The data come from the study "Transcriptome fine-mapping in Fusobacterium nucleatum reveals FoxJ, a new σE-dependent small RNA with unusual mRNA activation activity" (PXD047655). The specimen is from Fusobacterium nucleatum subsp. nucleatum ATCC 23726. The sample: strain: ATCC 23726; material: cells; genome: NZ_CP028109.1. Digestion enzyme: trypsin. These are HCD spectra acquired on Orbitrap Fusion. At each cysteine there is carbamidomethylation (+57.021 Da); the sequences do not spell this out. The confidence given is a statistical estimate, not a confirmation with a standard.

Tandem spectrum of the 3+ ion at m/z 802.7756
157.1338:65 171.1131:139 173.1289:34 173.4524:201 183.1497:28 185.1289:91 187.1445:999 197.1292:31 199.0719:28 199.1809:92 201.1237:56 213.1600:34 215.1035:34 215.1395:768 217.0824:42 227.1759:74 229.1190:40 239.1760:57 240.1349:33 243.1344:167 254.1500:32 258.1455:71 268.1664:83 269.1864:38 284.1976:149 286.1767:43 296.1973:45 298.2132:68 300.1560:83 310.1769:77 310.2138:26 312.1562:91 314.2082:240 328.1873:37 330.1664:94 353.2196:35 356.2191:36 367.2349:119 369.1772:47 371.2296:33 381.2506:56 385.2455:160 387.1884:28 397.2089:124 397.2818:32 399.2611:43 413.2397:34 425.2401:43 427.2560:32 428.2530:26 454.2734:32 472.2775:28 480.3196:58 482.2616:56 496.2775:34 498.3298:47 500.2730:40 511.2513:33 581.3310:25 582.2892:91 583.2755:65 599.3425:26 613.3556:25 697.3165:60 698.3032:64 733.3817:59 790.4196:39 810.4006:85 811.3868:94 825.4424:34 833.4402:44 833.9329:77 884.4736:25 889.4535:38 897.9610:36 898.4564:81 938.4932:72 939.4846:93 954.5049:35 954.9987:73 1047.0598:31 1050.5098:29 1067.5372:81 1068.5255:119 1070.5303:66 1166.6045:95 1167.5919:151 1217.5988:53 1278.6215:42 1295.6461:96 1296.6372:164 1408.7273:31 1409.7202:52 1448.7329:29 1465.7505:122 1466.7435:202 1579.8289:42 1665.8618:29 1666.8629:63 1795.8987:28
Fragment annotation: 310.18 y2 +YK, 397.21 y3 +S, 583.28 y5 +AN(deam), 698.30 y6 +D, 811.39 y7 +L, 939.48 y8 +K, 1068.53 y9 +E, 1167.59 y10 +V, 1296.64 y11 +E, 1409.72 y12 +L, 1466.74 y13 +G, 1579.83 y14 +L, 790.42 y14++, 1666.86 y15 +S, 833.93 y15++, 1795.90 y16 +E, 898.46 y16++, 955.00 y17++ +L, 1047.06 y19++ +AL, 215.14 b2 +TL, 314.21 b3 +V, 385.25 b4 +A, 498.33 b5 +L, 1050.51 y9-H2O, 1278.62 y11-H2O, 1448.73 y13-H2O, 889.45 y16-H2O++, 197.13 b2-H2O, 296.20 b3-H2O, 367.23 b4-H2O, 480.32 b5-H2O, 187.14 a2, 157.13 int AL-CO, 171.11 int VA, 173.13 int SL-CO, 185.13 int AL, 199.07 int ES-H2O, 199.18 int LL-CO, 201.12 int SL, 213.16 int LV, 217.08 int ES, 227.18 int LL, 229.12 int EV, 240.13 int EK-H2O, 243.13 int LE, 258.15 int EK, 284.20 int LVA, 298.21 int ALL, 300.16 int GLE, 312.16 int LES-H2O, 330.17 int LES, 353.22 int EKL-H2O, 356.22 int LLE, 371.23 int EKL, 387.19 int ESLG, 397.28 int LVAL, 413.24 int LGLE, 427.26 int ALLE, 428.25 int KLDA
Candidates, best first:
1. TLVALLESLGLEVEKLDAN(deam)SYK | 0.70
Measured neutral mass: 2405.305 Da